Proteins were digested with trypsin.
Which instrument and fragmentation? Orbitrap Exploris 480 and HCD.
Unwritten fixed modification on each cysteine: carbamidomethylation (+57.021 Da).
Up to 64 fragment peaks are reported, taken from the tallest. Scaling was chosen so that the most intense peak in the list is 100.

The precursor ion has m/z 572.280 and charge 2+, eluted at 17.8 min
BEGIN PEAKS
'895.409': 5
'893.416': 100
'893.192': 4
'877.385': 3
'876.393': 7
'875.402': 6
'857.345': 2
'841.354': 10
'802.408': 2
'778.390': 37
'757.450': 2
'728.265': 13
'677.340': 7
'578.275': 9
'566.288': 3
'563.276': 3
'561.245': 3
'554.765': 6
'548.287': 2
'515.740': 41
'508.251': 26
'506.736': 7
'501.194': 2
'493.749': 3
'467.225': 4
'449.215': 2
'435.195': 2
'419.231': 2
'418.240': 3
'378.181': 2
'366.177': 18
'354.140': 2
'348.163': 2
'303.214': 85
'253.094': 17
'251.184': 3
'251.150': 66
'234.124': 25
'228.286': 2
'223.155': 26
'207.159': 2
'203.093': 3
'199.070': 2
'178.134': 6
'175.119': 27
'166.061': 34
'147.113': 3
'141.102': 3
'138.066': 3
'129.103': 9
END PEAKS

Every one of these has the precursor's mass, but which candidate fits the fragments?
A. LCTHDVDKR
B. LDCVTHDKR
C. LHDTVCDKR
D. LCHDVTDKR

Best fit: C
Matched b and y ion counts: 5 for A, 5 for B, 13 for C and 5 for D.

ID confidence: 90%
Marked peaks:
y1: 175.119
a2: 223.155
b2: 251.150
int HD: 253.094
y2: 303.214
b3-H2O: 348.163
int HDT: 354.140
b3: 366.177
y3: 418.240
b4-H2O: 449.215
b4: 467.225
y8-H2O++: 506.736
y8++: 515.740
b5-H2O: 548.287
y4-NH3: 561.245
prec-H2O++: 563.276
b5: 566.288
y4: 578.275
y5: 677.340
y6: 778.390
b7: 841.354
y7-H2O: 875.402
y7-NH3: 876.393
y7: 893.416